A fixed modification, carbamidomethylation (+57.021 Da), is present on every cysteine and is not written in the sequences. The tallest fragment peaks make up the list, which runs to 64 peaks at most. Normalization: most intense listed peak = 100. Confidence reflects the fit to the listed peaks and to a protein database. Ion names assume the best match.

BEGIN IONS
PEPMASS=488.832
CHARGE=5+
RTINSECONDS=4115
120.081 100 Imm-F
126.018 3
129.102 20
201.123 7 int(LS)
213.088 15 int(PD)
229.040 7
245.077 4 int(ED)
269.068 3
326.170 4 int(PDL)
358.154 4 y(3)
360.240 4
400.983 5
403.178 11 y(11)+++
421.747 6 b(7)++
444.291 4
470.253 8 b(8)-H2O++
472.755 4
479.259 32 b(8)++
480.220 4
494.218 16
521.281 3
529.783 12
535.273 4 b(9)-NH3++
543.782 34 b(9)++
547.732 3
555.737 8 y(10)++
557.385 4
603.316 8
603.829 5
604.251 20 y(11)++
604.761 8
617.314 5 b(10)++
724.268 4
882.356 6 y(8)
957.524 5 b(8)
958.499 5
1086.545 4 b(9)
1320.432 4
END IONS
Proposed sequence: KLRFPAEDEFPDLSAHNN(deam)HMA
Chance of being right: 50%
Next best: KLRFPAEDEFPDLSAHN(deam)NHMA (35%)
Too few site-determining ions to place the modification firmly.
Neutral mass: 2439.124 Da

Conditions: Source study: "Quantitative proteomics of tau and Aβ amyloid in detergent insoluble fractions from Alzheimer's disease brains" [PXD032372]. Organism(s): Homo sapiens. Sample conditions: material: frontal cortex; clinical group: Alzheimer's disease. The proteins had been digested by Lys-N. Fragmentation was carried out by HCD, with Orbitrap Eclipse as the instrument.